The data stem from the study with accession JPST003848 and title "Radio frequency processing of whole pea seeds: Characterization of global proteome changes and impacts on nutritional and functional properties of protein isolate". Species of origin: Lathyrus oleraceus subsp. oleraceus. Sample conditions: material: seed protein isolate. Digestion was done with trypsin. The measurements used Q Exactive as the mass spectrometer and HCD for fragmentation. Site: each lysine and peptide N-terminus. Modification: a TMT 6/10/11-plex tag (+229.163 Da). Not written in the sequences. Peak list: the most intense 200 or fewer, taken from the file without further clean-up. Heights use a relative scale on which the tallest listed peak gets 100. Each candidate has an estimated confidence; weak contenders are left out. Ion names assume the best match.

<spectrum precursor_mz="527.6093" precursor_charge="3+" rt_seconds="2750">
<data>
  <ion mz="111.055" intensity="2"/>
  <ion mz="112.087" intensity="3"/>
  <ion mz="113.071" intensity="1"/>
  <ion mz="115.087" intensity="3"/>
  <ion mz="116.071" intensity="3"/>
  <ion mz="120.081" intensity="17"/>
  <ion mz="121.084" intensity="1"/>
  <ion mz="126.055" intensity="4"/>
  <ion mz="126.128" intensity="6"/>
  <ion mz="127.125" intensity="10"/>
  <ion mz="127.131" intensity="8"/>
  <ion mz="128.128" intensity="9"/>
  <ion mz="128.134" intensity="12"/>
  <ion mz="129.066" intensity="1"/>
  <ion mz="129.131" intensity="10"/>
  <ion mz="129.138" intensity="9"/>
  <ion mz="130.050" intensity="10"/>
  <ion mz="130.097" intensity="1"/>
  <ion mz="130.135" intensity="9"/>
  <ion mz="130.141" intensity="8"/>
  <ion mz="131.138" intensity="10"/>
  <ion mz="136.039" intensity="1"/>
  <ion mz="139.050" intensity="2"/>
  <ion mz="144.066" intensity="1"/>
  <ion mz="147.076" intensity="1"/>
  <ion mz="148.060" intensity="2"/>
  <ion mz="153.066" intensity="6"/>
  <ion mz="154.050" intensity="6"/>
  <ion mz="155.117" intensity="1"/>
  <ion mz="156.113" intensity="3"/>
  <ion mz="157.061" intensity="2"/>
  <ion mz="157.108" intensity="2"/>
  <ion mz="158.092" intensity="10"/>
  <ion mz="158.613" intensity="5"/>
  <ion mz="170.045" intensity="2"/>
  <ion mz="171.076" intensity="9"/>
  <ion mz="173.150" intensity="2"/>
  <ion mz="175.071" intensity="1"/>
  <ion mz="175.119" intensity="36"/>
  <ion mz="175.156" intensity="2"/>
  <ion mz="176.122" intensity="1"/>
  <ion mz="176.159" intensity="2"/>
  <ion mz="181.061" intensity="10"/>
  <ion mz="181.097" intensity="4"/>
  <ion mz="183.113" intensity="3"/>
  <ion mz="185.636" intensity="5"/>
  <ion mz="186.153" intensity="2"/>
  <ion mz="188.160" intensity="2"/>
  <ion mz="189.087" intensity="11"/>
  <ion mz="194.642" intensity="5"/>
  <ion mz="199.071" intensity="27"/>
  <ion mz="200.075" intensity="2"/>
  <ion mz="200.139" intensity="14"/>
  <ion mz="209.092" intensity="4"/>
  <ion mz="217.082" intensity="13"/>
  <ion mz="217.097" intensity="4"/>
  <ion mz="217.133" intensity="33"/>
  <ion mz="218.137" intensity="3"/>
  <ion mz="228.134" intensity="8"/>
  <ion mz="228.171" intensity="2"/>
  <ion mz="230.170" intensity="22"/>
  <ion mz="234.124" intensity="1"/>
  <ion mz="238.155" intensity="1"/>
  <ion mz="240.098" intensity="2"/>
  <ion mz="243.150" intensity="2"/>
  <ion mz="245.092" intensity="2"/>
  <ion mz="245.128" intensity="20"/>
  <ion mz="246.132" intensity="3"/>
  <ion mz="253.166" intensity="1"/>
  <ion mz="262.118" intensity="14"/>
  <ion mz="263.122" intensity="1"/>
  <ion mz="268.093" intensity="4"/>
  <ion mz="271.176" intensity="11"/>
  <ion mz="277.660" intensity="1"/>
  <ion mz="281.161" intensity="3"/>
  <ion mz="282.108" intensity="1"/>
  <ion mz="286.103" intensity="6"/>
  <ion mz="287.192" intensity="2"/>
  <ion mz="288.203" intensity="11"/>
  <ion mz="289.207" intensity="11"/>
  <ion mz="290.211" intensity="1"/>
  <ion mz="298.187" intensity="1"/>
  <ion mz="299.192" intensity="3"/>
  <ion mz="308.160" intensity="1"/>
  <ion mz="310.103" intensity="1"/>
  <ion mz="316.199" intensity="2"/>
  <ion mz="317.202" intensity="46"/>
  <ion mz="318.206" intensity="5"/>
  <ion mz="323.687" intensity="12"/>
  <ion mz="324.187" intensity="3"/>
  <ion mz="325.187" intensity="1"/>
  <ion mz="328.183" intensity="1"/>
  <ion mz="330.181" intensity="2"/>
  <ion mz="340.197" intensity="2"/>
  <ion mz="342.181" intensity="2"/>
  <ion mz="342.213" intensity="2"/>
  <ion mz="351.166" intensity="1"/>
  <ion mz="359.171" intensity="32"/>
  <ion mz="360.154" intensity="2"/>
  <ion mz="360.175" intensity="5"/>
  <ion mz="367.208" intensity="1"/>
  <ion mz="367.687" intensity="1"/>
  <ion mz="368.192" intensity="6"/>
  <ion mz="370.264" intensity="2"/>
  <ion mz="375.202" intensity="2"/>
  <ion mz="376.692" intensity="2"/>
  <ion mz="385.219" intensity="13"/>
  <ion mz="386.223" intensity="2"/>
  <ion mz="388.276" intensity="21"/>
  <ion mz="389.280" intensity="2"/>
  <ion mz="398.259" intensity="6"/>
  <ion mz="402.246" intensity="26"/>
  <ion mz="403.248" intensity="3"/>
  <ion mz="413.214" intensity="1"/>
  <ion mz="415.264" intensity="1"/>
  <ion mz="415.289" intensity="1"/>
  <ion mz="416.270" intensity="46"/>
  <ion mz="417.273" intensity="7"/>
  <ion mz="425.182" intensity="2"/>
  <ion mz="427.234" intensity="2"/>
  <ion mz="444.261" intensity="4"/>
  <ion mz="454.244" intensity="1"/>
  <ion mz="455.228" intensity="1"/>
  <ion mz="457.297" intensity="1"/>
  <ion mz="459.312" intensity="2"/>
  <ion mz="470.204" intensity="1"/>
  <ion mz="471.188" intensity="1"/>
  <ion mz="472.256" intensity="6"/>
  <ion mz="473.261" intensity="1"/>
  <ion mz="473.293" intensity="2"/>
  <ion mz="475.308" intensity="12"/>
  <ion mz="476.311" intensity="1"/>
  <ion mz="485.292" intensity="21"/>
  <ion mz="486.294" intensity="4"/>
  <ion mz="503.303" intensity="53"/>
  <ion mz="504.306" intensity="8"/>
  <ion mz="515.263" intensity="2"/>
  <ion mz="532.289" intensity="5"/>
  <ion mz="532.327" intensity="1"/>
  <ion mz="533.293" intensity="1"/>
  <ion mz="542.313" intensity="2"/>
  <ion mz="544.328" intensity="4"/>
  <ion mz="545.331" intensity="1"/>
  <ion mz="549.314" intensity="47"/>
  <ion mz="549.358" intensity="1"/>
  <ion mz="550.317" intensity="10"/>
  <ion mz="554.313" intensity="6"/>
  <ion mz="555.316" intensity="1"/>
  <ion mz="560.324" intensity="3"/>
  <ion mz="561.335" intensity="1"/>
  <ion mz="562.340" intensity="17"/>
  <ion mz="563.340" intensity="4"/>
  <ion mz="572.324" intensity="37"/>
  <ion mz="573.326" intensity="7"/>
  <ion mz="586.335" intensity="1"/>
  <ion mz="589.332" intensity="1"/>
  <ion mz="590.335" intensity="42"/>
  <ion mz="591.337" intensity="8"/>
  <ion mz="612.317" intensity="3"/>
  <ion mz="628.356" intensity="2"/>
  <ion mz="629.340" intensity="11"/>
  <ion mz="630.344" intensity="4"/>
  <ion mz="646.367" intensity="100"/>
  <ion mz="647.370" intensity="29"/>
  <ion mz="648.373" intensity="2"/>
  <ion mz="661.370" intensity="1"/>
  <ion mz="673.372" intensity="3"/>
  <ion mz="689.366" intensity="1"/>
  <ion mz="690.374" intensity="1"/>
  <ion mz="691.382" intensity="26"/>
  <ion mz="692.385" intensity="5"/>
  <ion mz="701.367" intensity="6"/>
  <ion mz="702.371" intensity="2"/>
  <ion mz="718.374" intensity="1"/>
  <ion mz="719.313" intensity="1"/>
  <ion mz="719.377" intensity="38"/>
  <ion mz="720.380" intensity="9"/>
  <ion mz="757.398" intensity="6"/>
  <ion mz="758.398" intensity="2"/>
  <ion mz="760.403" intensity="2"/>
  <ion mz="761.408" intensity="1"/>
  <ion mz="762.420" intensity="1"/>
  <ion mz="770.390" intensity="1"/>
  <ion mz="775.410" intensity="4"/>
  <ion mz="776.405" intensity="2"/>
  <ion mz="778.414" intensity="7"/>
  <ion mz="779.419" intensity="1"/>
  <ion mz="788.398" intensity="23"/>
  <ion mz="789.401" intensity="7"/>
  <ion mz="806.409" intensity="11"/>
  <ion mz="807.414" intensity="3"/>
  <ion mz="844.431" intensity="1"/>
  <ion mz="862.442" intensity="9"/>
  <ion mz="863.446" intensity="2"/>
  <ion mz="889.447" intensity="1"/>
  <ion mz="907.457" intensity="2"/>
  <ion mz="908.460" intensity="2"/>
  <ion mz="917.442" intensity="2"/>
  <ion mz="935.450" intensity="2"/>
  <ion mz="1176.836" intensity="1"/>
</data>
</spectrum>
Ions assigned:
646.37 y5
503.30 b3
549.31 y4
317.20 b1
416.27 b2
590.34 b4
719.38 b5
572.32 b4-H2O
175.12 y1
217.13 int PF-CO
359.17 int PFN
647.37 y5 13C
199.07 int SE-H2O
402.25 y3
691.38 a5
788.40 b6-H2O
230.17 whole tag
485.29 b3-H2O
388.28 a2
245.13 int PF
562.34 a4
120.08 imm(F)
200.14 int NL-CO
262.12 int FN
217.08 int SE
385.22 y3-NH3
323.69 y5^2
475.31 a3
128.13 reporter ion
806.41 b6
288.20 y2
189.09 int SE-CO
629.34 y5-NH3
271.18 y2-NH3
550.32 y4 13C
129.13 reporter ion
127.13 reporter ion
158.09 y1-NH3
131.14 reporter ion
862.44 y7
720.38 b5 13C
130.14 reporter ion
129.14 reporter ion
128.13 reporter ion
130.14 reporter ion
504.31 b3 13C
127.13 reporter ion
228.13 int NL
591.34 b4 13C
778.41 a6
573.33 b4-H2O 13C
417.27 b2 13C
789.40 b6-H2O 13C
126.13 reporter ion
472.26 int PFNL
757.40 y6-H2O
701.37 b5-H2O
398.26 b2-H2O
532.29 y4-NH3
360.18 y9^3
692.39 a5 13C
318.21 b1 13C
775.41 y6
563.34 a4 13C
486.29 b3-H2O 13C
630.34 y5-NH3 13C
807.41 b6 13C
403.25 y3 13C
112.09 imm(R-NH3)
218.14 int PF-CO 13C
246.13 int PF 13C
324.19 y5^2 13C
389.28 a2 13C
375.20 int FNL
863.45 y7 13C
758.40 y6-H2O 13C
200.08 int SE-H2O 13C
648.37 y5 13C2
935.45 b7
386.22 y3-NH3 13C
702.37 b5-H2O 13C
907.46 a7
157.11 y1-H2O
157.06 int SS-H2O
917.44 b7-H2O
908.46 a7 13C
176.12 y1 13C
234.12 int FN-CO
844.43 y7-H2O
779.42 a6 13C
476.31 a3 13C
533.29 y4-NH3 13C
263.12 int FN 13C
473.26 int PFNL 13C
147.08 int SS-CO
175.07 int SS
121.08 imm(F) 13C
Proposed sequence: SVSSESEPFNLR
Chance of being right: 99%
Close rivals: nothing close
Formula: C65[13C]4H110N17[15N]O24
Monoisotopic mass: 1579.8045 Da
Explained intensity: 83%
Bonds covered: 11 of 11
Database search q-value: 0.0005
Measured neutral mass: 1579.806 Da
Order taken from the database: none